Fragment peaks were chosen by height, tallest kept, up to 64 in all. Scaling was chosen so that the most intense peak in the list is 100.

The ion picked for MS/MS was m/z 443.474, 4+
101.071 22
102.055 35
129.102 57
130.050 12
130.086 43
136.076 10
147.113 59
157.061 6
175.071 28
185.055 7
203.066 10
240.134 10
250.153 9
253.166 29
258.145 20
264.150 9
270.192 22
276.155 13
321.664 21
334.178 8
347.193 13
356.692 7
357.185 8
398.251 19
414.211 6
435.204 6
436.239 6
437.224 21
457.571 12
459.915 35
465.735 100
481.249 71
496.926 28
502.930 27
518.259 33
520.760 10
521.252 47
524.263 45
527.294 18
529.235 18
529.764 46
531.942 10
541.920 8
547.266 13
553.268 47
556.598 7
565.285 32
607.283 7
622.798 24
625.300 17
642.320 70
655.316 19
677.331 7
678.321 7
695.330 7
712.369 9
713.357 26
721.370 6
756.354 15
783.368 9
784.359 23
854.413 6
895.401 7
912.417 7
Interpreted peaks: 147.113 -> y1+ +K, 276.155 -> y2+ +E, 347.193 -> y3+ +A, 437.224 -> y8++, 465.735 -> y9++ +G, 529.764 -> y10++ +Q, 565.285 -> y11++ +A, 622.798 -> y12++ +D, 553.268 -> y15+++ +RQE, 270.192 -> b2+ +IR, 398.251 -> b3+ +Q, 527.294 -> b4+ +E, 264.150 -> b4++, 642.320 -> b5+ +D, 321.664 -> b5++, 713.357 -> b6+ +A, 357.185 -> b6++, 677.331 -> b12++, 129.102 -> y1-H2O+, 130.086 -> y1-NH3+, 258.145 -> y2-H2O+, 520.760 -> y10-H2O++, 521.252 -> y10-NH3++, 253.166 -> b2-NH3+, 625.300 -> b5-NH3+, 175.071 -> int(DS-CO), 185.055 -> int(DS-H2O), 203.066 -> int(DS), 414.211 -> int(RQE), 529.235 -> int(RQED), 101.071 -> Imm-Q, 102.055 -> Imm-E
First choice: IRQEDAQGPRDSAAEK
Confidence: near certain
Explained intensity: 65% | Protein match: Caskin-1 (CASKIN1, Q8WXD9) | Residues: 1391-1406 | Organism: Homo sapiens | Residues whose order the peaks leave open: P9-S12

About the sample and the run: Organism(s): Homo sapiens. Recorded for this sample: material: brain; extract: sarkosyl-insoluble fraction; method: label-free LC-MS/MS, Q Exactive Plus. Enzymatic digestion was performed using trypsin. Fragmentation was done with HCD.